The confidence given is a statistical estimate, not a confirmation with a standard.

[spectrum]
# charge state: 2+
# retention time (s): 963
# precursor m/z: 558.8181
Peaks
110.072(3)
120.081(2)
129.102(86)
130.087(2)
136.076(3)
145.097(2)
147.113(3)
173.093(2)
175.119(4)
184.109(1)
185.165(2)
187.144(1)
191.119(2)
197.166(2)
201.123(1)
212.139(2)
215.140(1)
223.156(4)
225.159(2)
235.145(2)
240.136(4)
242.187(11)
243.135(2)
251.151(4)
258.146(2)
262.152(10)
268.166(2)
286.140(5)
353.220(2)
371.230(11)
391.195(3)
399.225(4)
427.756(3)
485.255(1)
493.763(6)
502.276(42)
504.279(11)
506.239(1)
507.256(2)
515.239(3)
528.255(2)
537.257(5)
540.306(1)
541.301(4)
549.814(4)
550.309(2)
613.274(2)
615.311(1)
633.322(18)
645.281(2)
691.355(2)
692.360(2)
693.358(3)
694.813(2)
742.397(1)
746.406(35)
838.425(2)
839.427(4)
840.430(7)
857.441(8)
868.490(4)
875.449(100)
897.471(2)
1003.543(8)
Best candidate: IKELELESR
Match probability: 0.99
Lower-ranked matches: none
Formula: C48H85N13O17
Theoretical neutral mass: 1115.6186 Da
Precursor mass error: +2.7 ppm
Intensity explained: 60%
Bonds covered: 8 of 8
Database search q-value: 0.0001
Species: Methanococcus maripaludis
Precursor neutral mass: 1115.622 Da
Stretches of unproven order: none
Fragment matches:
mz,ion
175.119,y1
262.152,y2
391.195,y3
504.279,y4
633.322,y5
746.406,y6
875.449,y7
1003.543,y8
502.276,y8^2
242.187,b2
371.230,b3
615.311,y5-H2O
857.441,y7-H2O
493.763,y8-NH3^2
225.159,b2-NH3
353.220,b3-H2O
549.814,prec-H2O^2
550.309,prec-NH3^2
215.140,int EL-CO
240.136,int KE-H2O
243.135,int EL
258.146,int KE

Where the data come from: Organisms in this study: Nitratidesulfovibrio vulgaris str. Hildenborough and Methanococcus maripaludis S2. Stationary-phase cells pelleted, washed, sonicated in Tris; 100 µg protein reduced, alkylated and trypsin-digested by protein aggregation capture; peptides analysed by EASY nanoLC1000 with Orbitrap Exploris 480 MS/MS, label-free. Conditions of this sample: treatment: monoculture; material: whole cells; medium: CCMA medium, anaerobic, 37 °C; time: stationary phase. The peptides result from digestion with trypsin. Recorded with HCD fragmentation (instrument: Orbitrap Exploris 480).